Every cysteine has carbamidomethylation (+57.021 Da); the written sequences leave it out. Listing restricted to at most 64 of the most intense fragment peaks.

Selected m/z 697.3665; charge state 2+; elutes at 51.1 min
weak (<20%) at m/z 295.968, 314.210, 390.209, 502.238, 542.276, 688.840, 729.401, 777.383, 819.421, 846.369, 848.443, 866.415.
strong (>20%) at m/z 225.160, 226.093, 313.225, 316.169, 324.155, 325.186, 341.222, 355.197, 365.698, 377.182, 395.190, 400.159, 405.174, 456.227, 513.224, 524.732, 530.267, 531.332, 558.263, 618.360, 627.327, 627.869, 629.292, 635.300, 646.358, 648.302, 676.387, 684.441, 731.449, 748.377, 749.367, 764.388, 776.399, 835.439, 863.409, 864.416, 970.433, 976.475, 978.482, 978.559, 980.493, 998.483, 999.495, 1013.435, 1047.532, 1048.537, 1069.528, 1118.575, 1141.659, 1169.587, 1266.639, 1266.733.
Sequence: KFAAIDIGSNAMR
ID confidence: fairly confident, 90%
PTMs: none
Chemical formula: C60H100N18O18S
Precursor error: +0.1 ppm
Explained intensity: 16%
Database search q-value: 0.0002
Observed mass: 1392.718 Da
Explained peaks:
  531.332 b5
  618.360 a6
  635.300 y6
  646.358 b6
  748.377 y7
  846.369 y8-NH3
  863.409 y8
  976.475 y9
  1047.532 y10
  1048.537 y10 M+1
  1118.575 y11

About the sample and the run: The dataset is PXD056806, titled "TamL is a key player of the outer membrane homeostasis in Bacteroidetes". The material is from Flavobacterium johnsoniae. Digestion protease: trypsin. What were the spectra measured on? timsTOF Pro.